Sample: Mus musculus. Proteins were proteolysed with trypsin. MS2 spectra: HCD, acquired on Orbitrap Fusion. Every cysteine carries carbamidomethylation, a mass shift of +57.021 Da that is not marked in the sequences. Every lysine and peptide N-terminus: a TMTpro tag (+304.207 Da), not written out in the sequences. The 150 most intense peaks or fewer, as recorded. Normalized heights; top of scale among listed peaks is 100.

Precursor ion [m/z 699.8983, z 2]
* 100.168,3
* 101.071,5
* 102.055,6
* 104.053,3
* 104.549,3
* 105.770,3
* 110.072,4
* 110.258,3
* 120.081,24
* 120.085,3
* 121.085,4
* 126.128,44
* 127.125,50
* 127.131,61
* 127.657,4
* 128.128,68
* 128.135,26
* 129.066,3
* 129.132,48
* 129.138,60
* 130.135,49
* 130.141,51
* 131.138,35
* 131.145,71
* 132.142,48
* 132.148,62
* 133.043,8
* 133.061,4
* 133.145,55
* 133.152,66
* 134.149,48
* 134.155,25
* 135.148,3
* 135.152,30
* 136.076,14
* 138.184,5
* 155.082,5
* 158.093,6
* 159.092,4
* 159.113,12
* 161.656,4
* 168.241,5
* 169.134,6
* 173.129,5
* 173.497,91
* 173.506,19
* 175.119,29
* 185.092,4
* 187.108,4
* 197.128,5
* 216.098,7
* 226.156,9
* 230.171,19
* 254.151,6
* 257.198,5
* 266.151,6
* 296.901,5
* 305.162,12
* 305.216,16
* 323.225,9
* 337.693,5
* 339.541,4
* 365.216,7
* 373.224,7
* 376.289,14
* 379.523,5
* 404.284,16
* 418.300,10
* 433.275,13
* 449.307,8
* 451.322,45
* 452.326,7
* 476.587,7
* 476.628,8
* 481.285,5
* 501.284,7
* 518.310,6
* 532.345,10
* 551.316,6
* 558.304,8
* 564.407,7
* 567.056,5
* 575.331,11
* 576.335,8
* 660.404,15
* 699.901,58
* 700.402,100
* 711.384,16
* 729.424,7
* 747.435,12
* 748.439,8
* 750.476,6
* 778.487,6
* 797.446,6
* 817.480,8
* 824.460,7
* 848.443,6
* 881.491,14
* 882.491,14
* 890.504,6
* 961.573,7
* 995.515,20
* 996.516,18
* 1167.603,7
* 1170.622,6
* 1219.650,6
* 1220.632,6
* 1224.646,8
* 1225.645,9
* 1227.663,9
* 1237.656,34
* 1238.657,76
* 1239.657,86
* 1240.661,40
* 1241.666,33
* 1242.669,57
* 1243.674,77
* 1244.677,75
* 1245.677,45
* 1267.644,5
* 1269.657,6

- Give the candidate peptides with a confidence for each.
  VFCIGPVFR - 99%

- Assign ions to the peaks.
  131.15 is reporter | 128.13 is reporter | 133.15 is reporter | 132.15 is reporter | 127.13 is reporter | 129.14 is reporter | 699.90 is p 2+ | 133.15 is reporter | 130.14 is reporter | 127.13 is reporter | 130.14 is reporter | 132.14 is reporter | 134.15 is reporter | 129.13 is reporter | 126.13 is reporter | 131.14 is reporter | 135.15 is reporter | 175.12 is y1 | 128.14 is reporter | 134.16 is reporter | 120.08 is immonium F | 995.52 is y8 | 996.52 is y8 13C | 404.28 is b1 | 711.38 is b3 | 305.22 is whole tag | 881.49 is b5 | 376.29 is a1 | 882.49 is b5 13C | 305.16 is y2-NH3 | 575.33 is y5 | 133.04 is immonium C(cam) | 576.34 is y5 13C | 558.30 is y5-NH3 | 501.28 is y4-NH3 | 824.46 is b4 | 158.09 is y1-NH3 | 848.44 is y7 | 518.31 is y4 | 121.09 is immonium F 13C | 135.15 is reporter